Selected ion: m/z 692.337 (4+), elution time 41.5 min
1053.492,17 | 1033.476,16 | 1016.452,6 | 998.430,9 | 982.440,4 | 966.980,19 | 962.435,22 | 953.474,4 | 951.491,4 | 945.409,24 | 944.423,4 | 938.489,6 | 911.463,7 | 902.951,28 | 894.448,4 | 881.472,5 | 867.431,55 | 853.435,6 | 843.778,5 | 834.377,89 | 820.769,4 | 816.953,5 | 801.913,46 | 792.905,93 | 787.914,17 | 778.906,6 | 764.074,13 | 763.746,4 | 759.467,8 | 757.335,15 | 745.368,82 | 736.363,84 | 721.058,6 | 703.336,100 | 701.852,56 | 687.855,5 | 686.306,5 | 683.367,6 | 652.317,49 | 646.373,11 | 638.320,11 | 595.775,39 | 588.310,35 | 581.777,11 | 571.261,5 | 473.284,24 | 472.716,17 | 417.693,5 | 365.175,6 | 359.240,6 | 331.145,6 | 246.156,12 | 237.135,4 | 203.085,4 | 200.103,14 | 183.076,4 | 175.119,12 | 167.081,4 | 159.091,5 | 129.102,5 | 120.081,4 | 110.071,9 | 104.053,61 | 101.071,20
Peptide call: GNRENWPGAAHLVSIMAQMDDNIAR
Certainty: 99%
Monoisotopic mass: 2765.3126 Da; Share of listed intensity explained: 86%; Bond coverage: 19 of 24; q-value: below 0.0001; From protein: Uncharacterized protein (Amuc_0126, B2ULS6); Observed mass: 2765.319 Da; Order not shown by the fragments: G1-N5, G8-A9
Fragment annotation:
1053.492,17 b10 | 1033.476,16 y9 | 1016.452,6 y9-NH3 | 998.430,9 n/a | 982.440,4 b9 | 966.980,19 b18(2+) | 962.435,22 y8 | 953.474,4 n/a | 951.491,4 n/a | 945.409,24 y8-NH3 | 944.423,4 y8-H2O | 938.489,6 n/a | 911.463,7 n/a | 902.951,28 b17(2+) | 894.448,4 n/a | 881.472,5 n/a | 867.431,55 b16(2+) | 853.435,6 n/a | 843.778,5 n/a | 834.377,89 y7 | 820.769,4 n/a | 816.953,5 n/a | 801.913,46 b15(2+) | 792.905,93 b15-H2O(2+) | 787.914,17 n/a | 778.906,6 n/a | 764.074,13 n/a | 763.746,4 n/a | 759.467,8 n/a | 757.335,15 b6 | 745.368,82 b14(2+) | 736.363,84 b14-H2O(2+) | 721.058,6 n/a | 703.336,100 y6 | 701.852,56 b13(2+) | 687.855,5 n/a | 686.306,5 y6-NH3 | 683.367,6 n/a | 652.317,49 b12(2+) | 646.373,11 n/a | 638.320,11 y18(3+) | 595.775,39 b11(2+) | 588.310,35 y5 | 581.777,11 n/a | 571.261,5 b5 | 473.284,24 y4 | 472.716,17 y8-H2O(2+) | 417.693,5 y7(2+) | 365.175,6 n/a | 359.240,6 y3 | 331.145,6 int MAQ | 246.156,12 y2 | 237.135,4 n/a | 203.085,4 int MA | 200.103,14 int AQ | 183.076,4 n/a | 175.119,12 y1 | 167.081,4 n/a | 159.091,5 imm. W | 129.102,5 n/a | 120.081,4 n/a | 110.071,9 imm. H | 104.053,61 imm. M | 101.071,20 imm. Q

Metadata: Taxon: Akkermansia muciniphila ATCC BAA-835. Sample conditions: strain: MucT (ATCC BAA-835); material: cells; medium: basal medium; treatment: vehicle control; time: 21 h. Proteins were digested with trypsin. These are HCD spectra acquired on Orbitrap Exploris 480.